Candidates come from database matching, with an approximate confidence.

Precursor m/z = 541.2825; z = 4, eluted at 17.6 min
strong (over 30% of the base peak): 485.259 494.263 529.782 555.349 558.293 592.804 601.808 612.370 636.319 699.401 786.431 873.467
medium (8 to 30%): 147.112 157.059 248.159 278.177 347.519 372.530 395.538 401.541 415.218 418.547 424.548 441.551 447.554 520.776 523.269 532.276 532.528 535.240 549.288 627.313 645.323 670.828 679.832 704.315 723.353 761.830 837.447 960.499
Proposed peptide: RKPTSASTGTAGSSSSSGPPITK (99%)
Monoisotopic mass: 2161.0975 Da | Error: +1.6 ppm | Matched intensity: 76% | Bond coverage: 11 of 22 | Protein match: Enzyme activator (FGENESH: predicted gene_10.77, A0A0K3CIA8) | Protein positions: 504-526 | Protein's organism: Rhodotorula toruloides
Peak labels: 699.401 (y(7)) | 612.370 (y(6)) | 786.431 (y(8)) | 555.349 (y(5)) | 558.293 (b(12)^2) | 592.804 (b(13)-18^2) | 636.319 (b(14)-18^2) | 601.808 (b(13)^2) | 494.263 (b(10)^2) | 873.467 (y(9)) | 529.782 (b(11)^2) | 485.259 (b(10)-18^2) | 679.832 (b(15)-18^2) | 645.323 (b(14)^2) | 723.353 (b(16)-18^2) | 520.776 (b(11)-18^2) | 549.288 (b(12)-18^2) | 248.159 (y(2)) | 401.541 (b(13)^3) | 372.530 (b(12)^3) | 278.177 (y(5)^2) | 960.499 (y(10)) | 147.112 (y(1))

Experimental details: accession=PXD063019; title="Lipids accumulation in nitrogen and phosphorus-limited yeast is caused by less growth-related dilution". Species in the dataset: Yarrowia lipolytica and Rhodotorula toruloides. Sample details: strain: IFO0880; material: cells; method: label-free data-dependent acquisition, Orbitrap Fusion Lumos. Proteolysis was carried out with trypsin. Fragmentation type: HCD.